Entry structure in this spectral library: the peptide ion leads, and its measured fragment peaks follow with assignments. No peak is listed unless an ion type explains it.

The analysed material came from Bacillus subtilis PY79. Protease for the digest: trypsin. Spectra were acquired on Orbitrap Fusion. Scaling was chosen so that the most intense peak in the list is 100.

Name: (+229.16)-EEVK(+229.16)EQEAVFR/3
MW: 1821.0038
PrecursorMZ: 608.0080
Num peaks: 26
120.081 4 imm(F)
158.093 3 y1-NH3
175.119 15 y1
230.171 11 tag ion
322.188 2 y2
331.219 2 a1
359.214 3 b1
488.257 5 b2
492.295 6 y4
587.327 2 b3
749.396 4 y6
878.439 4 y7
944.584 6 b4
1045.633 2 a5
1073.628 7 b5
1201.688 8 b6
1235.694 4 y8
1302.734 9 a7
1330.730 28 b7
1334.767 5 y9
1373.772 6 a8
1401.759 25 b8
1463.808 5 y10
1472.840 4 a9
1500.835 8 b9
1822.016 100 p
How sure: 0.99